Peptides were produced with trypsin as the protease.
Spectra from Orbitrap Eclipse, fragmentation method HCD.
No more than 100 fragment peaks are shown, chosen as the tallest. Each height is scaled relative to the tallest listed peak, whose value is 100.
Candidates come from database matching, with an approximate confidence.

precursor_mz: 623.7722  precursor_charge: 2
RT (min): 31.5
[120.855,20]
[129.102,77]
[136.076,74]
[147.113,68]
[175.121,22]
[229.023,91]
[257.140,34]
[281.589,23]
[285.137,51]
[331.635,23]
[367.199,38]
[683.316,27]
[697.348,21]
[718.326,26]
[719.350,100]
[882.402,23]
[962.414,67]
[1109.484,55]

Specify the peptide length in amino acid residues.
The peptide is 10 residues long.

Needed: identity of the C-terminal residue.
The residue is lysine (K).

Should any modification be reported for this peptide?
No, none.

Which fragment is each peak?
147.113 (y1 +K) | 367.199 (y3 +GY) | 962.414 (y8) | 1109.484 (y9 +F) | 285.137 (b2 +HF) | 129.102 (y1-18) | 257.140 (a2) | 136.076 (Imm-Y)

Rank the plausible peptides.
HFEDTSYGYK
Confidence: 0.99

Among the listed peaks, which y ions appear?
y1, y3, y8 and y9.